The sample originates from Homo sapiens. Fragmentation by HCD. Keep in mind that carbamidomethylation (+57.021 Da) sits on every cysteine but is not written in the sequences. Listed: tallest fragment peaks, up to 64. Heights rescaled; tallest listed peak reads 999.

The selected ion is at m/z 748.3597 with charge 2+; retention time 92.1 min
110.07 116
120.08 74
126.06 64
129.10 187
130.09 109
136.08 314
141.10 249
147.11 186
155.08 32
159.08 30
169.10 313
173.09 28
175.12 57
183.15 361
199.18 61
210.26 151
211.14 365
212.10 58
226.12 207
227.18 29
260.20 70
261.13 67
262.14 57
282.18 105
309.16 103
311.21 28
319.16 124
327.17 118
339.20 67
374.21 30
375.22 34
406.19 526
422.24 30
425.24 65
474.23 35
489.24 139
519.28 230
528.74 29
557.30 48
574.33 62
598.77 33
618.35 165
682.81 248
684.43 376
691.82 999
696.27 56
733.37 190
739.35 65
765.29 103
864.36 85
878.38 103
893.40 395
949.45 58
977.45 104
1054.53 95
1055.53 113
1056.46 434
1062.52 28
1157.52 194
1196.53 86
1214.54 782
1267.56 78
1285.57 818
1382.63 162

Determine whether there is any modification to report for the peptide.
No, none.

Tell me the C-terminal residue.
Lysine (K)

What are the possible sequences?
#1 LPAGTYCDVISGDK, probability 99%

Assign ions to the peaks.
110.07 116 ?
120.08 74 ?
126.06 64 ?
129.10 187 y1-H2O
130.09 109 y1-NH3
136.08 314 Imm-Y
141.10 249 PA-CO internal
147.11 186 y1
155.08 32 ?
159.08 30 GT internal
169.10 313 PA internal
173.09 28 ?
175.12 57 ?
183.15 361 a2
199.18 61 ?
210.26 151 ?
211.14 365 b2
212.10 58 ?
226.12 207 PAG internal
227.18 29 ?
260.20 70 ?
261.13 67 ?
262.14 57 y2
282.18 105 b3
309.16 103 ?
311.21 28 a4
319.16 124 y3
327.17 118 PAGT internal
339.20 67 b4
374.21 30 ?
375.22 34 ?
406.19 526 y4
422.24 30 b5-H2O
425.24 65 ?
474.23 35 ?
489.24 139 ?
519.28 230 y5
528.74 29 y9++
557.30 48 ?
574.33 62 ?
598.77 33 y11-H2O++
618.35 165 y6
682.81 248 y13-H2O++
684.43 376 ?
691.82 999 y13++
696.27 56 ?
733.37 190 y7
739.35 65 precursor-H2O++
765.29 103 ?
864.36 85 ?
878.38 103 b8
893.40 395 y8
949.45 58 a9
977.45 104 b9
1054.53 95 ?
1055.53 113 ?
1056.46 434 y9
1062.52 28 ?
1157.52 194 y10
1196.53 86 y11-H2O
1214.54 782 y11
1267.56 78 y12-H2O
1285.57 818 y12
1382.63 162 y13